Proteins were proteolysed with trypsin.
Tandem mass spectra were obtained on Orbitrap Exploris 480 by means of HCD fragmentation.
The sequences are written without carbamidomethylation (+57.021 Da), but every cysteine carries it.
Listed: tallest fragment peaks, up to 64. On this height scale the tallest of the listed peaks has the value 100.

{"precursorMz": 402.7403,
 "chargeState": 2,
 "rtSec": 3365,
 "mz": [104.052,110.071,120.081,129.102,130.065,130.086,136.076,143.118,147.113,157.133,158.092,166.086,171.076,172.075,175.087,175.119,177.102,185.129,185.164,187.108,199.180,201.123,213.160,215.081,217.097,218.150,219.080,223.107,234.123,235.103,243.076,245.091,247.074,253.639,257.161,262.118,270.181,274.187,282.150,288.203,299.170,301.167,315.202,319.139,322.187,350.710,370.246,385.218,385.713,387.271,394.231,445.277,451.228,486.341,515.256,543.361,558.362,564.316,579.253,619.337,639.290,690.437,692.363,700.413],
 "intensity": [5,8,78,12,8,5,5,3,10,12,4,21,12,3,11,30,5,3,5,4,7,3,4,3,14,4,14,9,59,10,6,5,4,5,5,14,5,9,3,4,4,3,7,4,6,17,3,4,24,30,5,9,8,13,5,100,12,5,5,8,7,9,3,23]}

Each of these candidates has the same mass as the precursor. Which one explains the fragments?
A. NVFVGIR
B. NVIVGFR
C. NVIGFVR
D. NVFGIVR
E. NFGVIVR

(E)

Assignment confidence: firm
Fragment matches:
120.08  immonium F
158.09  y1-NH3
175.12  y1
185.16  internal VI-CO
213.16  internal VI
234.12  a2
245.09  b2-NH3
257.16  y2-NH3
262.12  b2
270.18  internal GVI
274.19  y2
319.14  b3
370.25  y3-NH3
387.27  y3
486.34  y4
543.36  y5